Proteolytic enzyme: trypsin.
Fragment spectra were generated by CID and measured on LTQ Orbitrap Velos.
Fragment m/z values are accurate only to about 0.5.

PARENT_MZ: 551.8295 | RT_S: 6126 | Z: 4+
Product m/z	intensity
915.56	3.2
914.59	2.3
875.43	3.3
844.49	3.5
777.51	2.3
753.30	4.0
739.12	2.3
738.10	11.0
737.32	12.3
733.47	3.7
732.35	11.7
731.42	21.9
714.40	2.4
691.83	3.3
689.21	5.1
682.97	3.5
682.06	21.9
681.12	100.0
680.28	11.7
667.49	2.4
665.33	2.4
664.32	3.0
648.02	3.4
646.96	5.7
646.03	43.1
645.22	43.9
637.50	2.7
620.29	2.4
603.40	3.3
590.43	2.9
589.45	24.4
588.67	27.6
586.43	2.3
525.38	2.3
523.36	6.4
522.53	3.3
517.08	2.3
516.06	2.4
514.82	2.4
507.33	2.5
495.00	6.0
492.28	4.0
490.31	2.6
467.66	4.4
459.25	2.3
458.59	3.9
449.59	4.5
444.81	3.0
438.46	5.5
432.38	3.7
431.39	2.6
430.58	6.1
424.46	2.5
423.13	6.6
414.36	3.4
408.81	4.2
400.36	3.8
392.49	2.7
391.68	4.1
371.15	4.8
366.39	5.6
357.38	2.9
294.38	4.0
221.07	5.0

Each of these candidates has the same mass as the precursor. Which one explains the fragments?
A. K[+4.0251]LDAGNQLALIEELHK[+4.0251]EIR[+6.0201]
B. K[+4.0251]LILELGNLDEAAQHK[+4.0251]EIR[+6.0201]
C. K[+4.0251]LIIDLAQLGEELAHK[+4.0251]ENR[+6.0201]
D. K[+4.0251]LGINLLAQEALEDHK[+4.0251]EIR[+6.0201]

Option A. b and y ion matches: 20 for A, 7 for B, 7 for C and 7 for D.

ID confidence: 99%
Explained peaks: b4 432.38, y9²⁺ 588.67, b6 603.40, y10²⁺ 645.22, y11²⁺ 681.12, b7 731.42, b7 iso1 732.35, y12²⁺ 737.32, b8 844.49, b9 915.56